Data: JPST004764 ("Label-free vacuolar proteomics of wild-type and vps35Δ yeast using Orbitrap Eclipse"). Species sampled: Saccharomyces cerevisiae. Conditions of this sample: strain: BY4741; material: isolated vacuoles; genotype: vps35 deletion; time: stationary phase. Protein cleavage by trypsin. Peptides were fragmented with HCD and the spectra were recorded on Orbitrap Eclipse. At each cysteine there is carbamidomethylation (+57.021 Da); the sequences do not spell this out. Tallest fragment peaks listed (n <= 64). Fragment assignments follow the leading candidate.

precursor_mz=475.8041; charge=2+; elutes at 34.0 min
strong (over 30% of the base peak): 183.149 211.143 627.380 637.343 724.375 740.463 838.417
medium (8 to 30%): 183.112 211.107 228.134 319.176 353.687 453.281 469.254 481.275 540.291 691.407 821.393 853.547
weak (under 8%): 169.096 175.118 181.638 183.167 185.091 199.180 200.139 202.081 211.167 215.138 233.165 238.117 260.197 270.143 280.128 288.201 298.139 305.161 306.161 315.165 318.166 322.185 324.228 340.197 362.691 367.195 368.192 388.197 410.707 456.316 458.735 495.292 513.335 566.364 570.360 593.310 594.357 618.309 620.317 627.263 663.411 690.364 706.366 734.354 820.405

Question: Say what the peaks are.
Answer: y2 +IK = 260.197 | y4 +PV = 456.316 | y5 +G = 513.335 | y6 +G = 570.360 | y7 +G = 627.380 | y8 +L = 740.463 | y9 +L = 853.547 | b2 +PL = 211.143 | b3 +L = 324.228 | b6 +GGG = 495.292 | b8 +PV = 691.407 | a2 = 183.149 | LGG internal = 228.134

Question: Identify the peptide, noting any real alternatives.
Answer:
- PLLGGGPVIK - 99%

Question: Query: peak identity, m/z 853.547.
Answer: mz=853.547; ion=y9; description=the last 9 residues (LLGGGPVIK), charge 1+

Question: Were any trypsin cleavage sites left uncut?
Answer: No site was missed.